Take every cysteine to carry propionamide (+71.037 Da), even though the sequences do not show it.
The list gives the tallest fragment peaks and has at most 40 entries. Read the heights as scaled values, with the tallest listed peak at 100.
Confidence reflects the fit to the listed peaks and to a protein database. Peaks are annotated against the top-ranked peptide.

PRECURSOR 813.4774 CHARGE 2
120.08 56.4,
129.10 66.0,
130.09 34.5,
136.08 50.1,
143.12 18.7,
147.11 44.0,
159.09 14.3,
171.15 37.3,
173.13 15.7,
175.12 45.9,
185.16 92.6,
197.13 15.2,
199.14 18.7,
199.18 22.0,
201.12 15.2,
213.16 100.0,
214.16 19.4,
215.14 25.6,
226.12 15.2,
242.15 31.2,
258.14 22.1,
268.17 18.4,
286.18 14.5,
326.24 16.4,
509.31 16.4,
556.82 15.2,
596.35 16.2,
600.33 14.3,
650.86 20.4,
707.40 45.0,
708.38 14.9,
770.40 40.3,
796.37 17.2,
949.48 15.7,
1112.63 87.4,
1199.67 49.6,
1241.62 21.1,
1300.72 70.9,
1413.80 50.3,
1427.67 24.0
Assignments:
* 147.11 = y1 +K
* 1112.63 = y9
* 556.82 = y9 2+
* 1199.67 = y10 +S
* 600.33 = y10 2+
* 1300.72 = y11 +T
* 650.86 = y11 2+
* 1413.80 = y12 +L
* 707.40 = y12 2+
* 213.16 = b2 +VI
* 326.24 = b3 +L
* 129.10 = y1-H2O
* 130.09 = y1-NH3
* 258.14 = y2-H2O
* 185.16 = a2
* 197.13 = internal LT-H2O
* 215.14 = internal LT
First choice: VILTSPLIRDELEK 0.90
Mods: none
Elemental formula: C73H128N18O23
Theoretical neutral mass: 1624.9400 Da
Intensity explained: 58%
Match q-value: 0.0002
Protein match: Spermatid perinuclear RNA-binding protein (STRBP, Q96SI9)
Position in protein: 162-175
Taxon: Homo sapiens
Residues the ladder does not order: V1-I2, P6-E13

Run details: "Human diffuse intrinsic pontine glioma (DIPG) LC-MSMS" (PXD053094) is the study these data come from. Material from Homo sapiens was analysed. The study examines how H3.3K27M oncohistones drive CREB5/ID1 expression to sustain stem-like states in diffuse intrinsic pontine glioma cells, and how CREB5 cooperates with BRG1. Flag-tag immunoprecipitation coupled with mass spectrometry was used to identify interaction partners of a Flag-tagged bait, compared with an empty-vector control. Sample details: material: anti-Flag immunoprecipitate from whole-cell lysate; extract: Flag affinity pull-down, SDS-PAGE gel bands. Digestion of the proteins employed trypsin. Measured on Q Exactive HF (HCD).